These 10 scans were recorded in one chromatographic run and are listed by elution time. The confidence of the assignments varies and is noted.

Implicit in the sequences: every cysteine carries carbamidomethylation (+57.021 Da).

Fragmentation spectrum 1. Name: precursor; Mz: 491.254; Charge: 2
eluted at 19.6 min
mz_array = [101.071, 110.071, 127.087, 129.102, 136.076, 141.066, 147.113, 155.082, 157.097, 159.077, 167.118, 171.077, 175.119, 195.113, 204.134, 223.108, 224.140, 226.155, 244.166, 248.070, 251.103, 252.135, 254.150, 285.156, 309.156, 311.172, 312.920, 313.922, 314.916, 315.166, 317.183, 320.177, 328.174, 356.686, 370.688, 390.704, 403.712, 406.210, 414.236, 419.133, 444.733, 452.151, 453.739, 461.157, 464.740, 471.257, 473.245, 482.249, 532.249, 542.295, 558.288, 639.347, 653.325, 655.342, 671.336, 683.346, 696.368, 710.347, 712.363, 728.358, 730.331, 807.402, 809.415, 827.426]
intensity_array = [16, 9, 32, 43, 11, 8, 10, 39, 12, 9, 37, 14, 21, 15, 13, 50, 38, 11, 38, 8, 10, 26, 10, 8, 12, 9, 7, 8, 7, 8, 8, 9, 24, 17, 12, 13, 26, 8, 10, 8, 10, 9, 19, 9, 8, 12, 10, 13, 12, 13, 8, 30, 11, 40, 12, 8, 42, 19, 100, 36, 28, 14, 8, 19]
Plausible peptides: {"GPVGP(ox)SGPP(ox)GK": 0.70, "other": 0.30}
Assignments: y1 (147.113), y2 (204.134), y3 (317.183), y4 (414.236), y5 (471.257), y6 (558.288), y7 (671.336), y8 (728.358), y9 (827.426), b2 (155.082), b3 (254.150), b4 (311.172), y1-H2O (129.102), y7-H2O (653.325), y8-H2O (710.347), y9-H2O (809.415), y10-H2O(2+) (453.739), b5-H2O (406.210), a2 (127.087), a3 (226.155), parent-H2O(2+) (482.249)

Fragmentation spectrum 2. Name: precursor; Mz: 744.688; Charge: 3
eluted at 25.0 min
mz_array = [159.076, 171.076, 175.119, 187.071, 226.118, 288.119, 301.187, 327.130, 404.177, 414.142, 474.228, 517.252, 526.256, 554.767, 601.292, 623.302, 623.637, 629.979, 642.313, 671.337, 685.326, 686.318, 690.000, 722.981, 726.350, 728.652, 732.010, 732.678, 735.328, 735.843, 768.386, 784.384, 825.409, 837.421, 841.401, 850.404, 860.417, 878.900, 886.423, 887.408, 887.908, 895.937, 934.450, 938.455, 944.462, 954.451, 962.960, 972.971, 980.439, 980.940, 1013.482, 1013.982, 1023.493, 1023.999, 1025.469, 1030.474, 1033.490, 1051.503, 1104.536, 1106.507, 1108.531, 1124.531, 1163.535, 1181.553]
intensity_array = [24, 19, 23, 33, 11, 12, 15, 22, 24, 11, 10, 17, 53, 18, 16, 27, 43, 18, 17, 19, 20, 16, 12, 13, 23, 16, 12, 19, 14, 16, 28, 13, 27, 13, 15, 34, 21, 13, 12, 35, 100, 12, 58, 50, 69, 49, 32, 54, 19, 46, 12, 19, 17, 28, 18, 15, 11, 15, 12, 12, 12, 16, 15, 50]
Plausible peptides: {"GETGPAGRP(ox)GEVGP(ox)P(ox)GPP(ox)GPAGEK": 0.30, "GETGPAGRP(ox)GEVGPP(ox)GP(ox)P(ox)GPAGEK": 0.20, "GETGPAGRP(ox)GEVGP(ox)P(ox)GPPGP(ox)AGEK": 0.10, "GETGPAGRP(ox)GEVGPP(ox)GP(ox)PGP(ox)AGEK": 0.05, "other": 0.35}
Too few site-determining ions to place the modification firmly.
Assignments under the best match: y7 (671.337), y8 (768.386), y9 (825.409), y10 (938.455), y11 (1051.503), y11(2+) (526.256), y12 (1108.531), y12(2+) (554.767), y18(2+) (860.417), y19(2+) (895.937), y20(2+) (944.462), y21(2+) (972.971), y22(2+) (1023.493), b2 (187.071), b3 (288.119), b8 (726.350), b11 (1025.469), b12 (1124.531), b13 (1181.553), y11-H2O (1033.490), y11-H2O(2+) (517.252), b4-H2O (327.130), b13-H2O (1163.535), a2 (159.076), internal P(ox)G (171.076), internal GPA (226.118), y22(2+) M+1 (1023.999)

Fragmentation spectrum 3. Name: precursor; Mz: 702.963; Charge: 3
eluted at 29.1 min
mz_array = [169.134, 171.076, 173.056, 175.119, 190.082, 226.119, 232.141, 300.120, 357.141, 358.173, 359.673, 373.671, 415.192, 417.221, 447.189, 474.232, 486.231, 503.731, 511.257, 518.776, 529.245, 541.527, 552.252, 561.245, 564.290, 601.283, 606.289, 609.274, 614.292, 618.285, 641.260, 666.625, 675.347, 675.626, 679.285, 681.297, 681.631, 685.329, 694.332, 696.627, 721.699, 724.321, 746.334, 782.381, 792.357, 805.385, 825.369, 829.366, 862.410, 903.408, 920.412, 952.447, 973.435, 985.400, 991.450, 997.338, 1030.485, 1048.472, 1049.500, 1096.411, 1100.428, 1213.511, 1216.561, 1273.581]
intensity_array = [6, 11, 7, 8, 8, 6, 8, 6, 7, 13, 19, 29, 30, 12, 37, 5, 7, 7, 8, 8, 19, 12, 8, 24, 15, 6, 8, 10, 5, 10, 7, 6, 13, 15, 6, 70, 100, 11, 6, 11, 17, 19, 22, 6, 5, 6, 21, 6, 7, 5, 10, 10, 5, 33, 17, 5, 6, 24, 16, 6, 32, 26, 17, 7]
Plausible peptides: {"RHEEGHM(ox)LN(deam)CTCFGQGR with an M+1 precursor": 0.90}
Assignments: y1 (175.119), y2 (232.141), y4 (417.221), y5 (564.290), y6 (724.321), y7 (825.369), y8 (985.400), y9 (1100.428), y10 (1213.511), b4 (552.252), b5 (609.274), b6 (746.334), b6(2+) (373.671), b7(2+) (447.189), b8(2+) (503.731), b9(2+) (561.245), b10(2+) (641.260), b7-CH4SO (829.366), parent-CH4SO(3+) (681.297), parent-H2O(3+) (696.627), parent-CH4SO(3+) M+1 (681.631)

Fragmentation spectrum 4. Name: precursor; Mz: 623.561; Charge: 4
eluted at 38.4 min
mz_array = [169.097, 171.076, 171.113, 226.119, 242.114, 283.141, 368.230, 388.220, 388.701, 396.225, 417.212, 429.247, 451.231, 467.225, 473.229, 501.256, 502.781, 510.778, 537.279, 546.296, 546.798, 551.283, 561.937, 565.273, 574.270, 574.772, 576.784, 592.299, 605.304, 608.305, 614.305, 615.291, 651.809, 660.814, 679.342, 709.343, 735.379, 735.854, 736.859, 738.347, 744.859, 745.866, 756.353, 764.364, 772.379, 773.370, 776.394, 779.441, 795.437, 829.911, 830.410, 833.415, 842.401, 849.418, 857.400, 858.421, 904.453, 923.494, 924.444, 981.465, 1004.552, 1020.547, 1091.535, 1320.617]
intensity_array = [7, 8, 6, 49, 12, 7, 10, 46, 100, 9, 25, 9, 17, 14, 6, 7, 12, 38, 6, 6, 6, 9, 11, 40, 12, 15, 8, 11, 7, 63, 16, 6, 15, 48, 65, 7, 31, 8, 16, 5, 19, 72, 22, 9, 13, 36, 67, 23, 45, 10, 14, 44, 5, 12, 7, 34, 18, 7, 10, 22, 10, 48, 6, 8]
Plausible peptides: {"GIP(ox)GSHGLP(ox)GP(ox)KGETGPAGPAGYP(ox)GAK": 0.35, "other": 0.65}
Assignments: y4 (388.220), y5 (551.283), y6 (608.305), y7 (679.342), y8 (776.394), y8(2+) (388.701), y9 (833.415), y9(2+) (417.212), y10 (904.453), y11(2+) (501.256), b2 (171.113), b6 (565.273), b6(2+) (283.141), b8 (735.379), b16(2+) (745.866), b18(2+) (829.911), b19(2+) (858.421), b9-H2O (830.410), b16-H2O(2+) (736.859), b19-H2O(2+) (849.418), a6 (537.279), internal PA (169.097), internal P(ox)G (171.076), internal GPA (226.119), internal P(ox)GA (242.114), internal PAGPAG (451.231)

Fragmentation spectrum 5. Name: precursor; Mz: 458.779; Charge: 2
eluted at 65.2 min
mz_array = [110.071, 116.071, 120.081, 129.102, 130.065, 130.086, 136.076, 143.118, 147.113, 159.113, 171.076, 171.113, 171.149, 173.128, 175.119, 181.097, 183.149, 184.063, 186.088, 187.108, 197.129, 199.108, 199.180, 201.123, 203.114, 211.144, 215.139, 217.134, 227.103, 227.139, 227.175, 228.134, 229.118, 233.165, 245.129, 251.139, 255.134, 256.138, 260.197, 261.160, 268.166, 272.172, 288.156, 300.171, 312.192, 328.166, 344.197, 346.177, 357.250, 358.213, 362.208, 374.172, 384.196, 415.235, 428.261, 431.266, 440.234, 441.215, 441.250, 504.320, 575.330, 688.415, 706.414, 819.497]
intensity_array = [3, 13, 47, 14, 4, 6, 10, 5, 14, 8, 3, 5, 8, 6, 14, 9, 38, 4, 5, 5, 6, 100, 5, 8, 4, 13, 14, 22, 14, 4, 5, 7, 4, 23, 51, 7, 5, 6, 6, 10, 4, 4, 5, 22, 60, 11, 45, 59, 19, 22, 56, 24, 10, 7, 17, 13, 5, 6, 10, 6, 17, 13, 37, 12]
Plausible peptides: {"PITTFPLK": 0.99}
Assignments: y1 (147.113), y2 (260.197), y3 (357.250), y4 (504.320), y6 (706.414), y7 (819.497), b2 (211.144), b3 (312.192), y1-H2O (129.102), y1-NH3 (130.086), a2 (183.149), internal TFP-H2O (328.166), internal TFP (346.177), internal FPL (358.213), imm. F (120.081)

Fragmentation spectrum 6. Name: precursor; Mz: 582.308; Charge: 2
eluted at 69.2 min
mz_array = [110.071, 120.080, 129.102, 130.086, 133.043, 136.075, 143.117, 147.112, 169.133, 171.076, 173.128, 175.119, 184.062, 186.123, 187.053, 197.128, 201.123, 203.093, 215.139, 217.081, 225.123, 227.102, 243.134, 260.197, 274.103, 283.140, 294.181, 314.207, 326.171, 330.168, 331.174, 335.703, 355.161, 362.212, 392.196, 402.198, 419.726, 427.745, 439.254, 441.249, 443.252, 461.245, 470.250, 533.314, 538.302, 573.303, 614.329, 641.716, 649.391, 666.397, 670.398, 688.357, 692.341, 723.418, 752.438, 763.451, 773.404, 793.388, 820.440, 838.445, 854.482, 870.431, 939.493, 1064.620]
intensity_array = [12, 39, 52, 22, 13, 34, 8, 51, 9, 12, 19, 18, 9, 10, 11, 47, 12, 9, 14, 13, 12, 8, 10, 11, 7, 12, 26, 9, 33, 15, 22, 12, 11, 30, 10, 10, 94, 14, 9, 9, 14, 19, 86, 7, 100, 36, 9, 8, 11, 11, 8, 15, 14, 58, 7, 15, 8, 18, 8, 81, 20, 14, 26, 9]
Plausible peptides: {"EITN(-nh3)GKPFFK": 0.75, "other": 0.25}
Assignments: y1 (147.112), y2 (294.181), y3 (441.249), y4 (538.302), y5 (666.397), y6 (723.418), y6(2+) (362.212), y7 (820.440), y8(2+) (461.245), b2 (243.134), b8 (870.431), y1-H2O (129.102), y1-NH3 (130.086), b2-H2O (225.123), b3-H2O (326.171), a2 (215.139), parent-H2O(2+) (573.303), internal N(-nh3)GK (283.140), internal PFF (392.196), imm. F (120.080)

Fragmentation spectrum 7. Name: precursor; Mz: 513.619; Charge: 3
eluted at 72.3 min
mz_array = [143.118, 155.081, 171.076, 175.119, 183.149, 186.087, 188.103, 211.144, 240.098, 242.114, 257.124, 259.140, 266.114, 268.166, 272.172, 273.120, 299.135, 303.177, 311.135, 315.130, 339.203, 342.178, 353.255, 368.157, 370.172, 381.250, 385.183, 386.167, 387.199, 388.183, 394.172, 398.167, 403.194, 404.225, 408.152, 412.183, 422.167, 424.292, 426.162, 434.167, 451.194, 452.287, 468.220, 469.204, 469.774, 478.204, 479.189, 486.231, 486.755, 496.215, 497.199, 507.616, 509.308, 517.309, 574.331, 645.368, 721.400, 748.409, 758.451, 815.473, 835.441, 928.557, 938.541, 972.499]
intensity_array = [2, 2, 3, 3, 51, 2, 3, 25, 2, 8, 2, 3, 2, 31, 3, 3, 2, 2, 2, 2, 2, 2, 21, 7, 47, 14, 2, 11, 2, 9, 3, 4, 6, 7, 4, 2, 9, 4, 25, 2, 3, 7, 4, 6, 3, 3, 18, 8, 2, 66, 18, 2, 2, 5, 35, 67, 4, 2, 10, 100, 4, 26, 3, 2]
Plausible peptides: {"PGSLLVHSFQQLGR": 0.50, "other": 0.50}
Assignments: y1 (175.119), y6 (748.409), y7 (835.441), y8 (972.499), y8(2+) (486.755), y13(2+) (721.400), b2 (155.081), b3 (242.114), parent-H2O(3+) (507.616)

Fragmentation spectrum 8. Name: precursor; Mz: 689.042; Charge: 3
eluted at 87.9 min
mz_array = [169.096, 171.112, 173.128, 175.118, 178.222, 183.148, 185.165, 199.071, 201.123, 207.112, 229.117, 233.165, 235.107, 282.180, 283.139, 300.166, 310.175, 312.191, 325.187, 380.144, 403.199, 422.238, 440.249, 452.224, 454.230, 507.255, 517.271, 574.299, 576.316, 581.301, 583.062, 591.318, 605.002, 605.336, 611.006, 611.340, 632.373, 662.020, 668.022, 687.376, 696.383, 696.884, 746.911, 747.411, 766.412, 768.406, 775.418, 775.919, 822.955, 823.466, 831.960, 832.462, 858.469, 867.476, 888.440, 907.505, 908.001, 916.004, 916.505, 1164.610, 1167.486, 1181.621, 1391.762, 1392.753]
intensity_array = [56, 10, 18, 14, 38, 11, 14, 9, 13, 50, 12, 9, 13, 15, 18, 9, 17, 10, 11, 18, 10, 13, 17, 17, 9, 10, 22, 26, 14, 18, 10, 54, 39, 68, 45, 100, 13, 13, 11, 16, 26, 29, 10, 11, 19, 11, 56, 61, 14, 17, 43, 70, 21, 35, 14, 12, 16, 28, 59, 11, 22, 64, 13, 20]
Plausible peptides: {"AYPAIGTPIP(ox)FDKILYNR": 0.45, "other": 0.55}
Assignments: y1 (175.118), y3 (452.224), y9 (1181.621), y9(2+) (591.318), y11 (1391.762), y11(2+) (696.383), y12(2+) (746.911), y13(2+) (775.418), y14(2+) (831.960), y15(2+) (867.476), y16(2+) (916.004), y16(3+) (611.006), b2 (235.107), b4 (403.199), y9-NH3 (1164.610), y11-H2O(2+) (687.376), y13-H2O(2+) (766.412), y14-H2O(2+) (822.955), y15-H2O(2+) (858.469), a2 (207.112), internal PAI (282.180), internal TPI (312.191), internal PAIGT (440.249), y11(2+) M+1 (696.884), y12(2+) M+1 (747.411), y13(2+) M+1 (775.919), y14(2+) M+1 (832.462), y16(2+) M+1 (916.505)

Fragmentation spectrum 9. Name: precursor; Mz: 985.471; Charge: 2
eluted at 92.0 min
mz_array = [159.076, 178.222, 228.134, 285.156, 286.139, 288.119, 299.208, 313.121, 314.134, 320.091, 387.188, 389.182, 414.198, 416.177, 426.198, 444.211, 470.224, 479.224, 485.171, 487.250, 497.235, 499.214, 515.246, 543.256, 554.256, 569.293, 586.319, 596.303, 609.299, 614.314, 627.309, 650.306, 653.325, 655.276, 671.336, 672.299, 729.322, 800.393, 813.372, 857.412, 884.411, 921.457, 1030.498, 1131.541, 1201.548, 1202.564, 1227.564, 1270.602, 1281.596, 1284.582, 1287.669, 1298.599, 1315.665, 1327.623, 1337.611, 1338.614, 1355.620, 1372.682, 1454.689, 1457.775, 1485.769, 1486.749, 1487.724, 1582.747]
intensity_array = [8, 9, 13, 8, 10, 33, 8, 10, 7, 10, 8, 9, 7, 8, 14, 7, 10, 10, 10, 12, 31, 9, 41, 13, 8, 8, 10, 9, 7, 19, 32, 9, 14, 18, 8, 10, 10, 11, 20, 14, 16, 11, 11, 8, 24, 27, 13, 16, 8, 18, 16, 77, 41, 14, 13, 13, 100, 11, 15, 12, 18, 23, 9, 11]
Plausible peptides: {"ALCDRDVTVTAIGIGDM(ox)F": 0.90}
Assignments: y2 (313.121), y4 (485.171), y6 (655.276), b9 (1030.498), b10 (1131.541), b12 (1315.665), b13 (1372.682), b14 (1485.769), y16-H2O(2+) (884.411), a12 (1287.669), a14 (1457.775)

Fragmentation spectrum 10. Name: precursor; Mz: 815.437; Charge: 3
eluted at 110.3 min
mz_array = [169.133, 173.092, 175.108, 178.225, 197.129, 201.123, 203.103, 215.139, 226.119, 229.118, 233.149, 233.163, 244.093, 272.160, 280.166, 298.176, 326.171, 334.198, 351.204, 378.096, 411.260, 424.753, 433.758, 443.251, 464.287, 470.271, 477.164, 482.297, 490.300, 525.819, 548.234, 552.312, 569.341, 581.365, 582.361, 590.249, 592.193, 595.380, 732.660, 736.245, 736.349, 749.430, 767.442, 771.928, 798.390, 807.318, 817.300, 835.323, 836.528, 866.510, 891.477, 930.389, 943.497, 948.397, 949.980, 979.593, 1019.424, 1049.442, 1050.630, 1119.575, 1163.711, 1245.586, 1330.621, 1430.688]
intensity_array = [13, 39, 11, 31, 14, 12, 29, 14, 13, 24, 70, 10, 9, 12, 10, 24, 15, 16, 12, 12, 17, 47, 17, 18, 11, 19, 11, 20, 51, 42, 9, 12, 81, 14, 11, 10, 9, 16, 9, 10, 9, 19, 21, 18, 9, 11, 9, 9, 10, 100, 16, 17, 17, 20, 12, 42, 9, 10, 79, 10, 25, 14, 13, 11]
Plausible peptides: {"KQNVVPTVLALGSDVDM(ox)DVLTTL": 0.90}
Assignments: y2 (233.149), y3 (334.198), b4 (470.271), b5 (569.341), b7 (767.442), b8 (866.510), b8(2+) (433.758), b9 (979.593), b9(2+) (490.300), b10 (1050.630), b10(2+) (525.819), b11 (1163.711), b11(2+) (582.361), b18(2+) (949.980), y2-H2O (215.139), b5-NH3 (552.312), b7-H2O (749.430), b8-H2O(2+) (424.753), internal VP-CO (169.133), internal TT-CO (175.108), internal VP (197.129), internal TV (201.123), internal TT (203.103), internal VPT-H2O (280.166), internal VPT (298.176), internal DM(ox)D (378.096), internal PTVL (411.260), internal DVDM(ox) (477.164), internal PTVLA (482.297), internal PTVLAL (595.380)

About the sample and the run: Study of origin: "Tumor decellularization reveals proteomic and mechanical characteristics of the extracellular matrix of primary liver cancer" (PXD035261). The biological source of the sample is Homo sapiens. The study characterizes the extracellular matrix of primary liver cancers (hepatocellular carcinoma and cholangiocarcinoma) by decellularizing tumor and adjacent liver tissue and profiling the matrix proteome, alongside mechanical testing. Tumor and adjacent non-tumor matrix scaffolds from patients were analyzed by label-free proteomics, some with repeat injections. Proteolytic enzyme: trypsin. Measured on Orbitrap Fusion Lumos (HCD).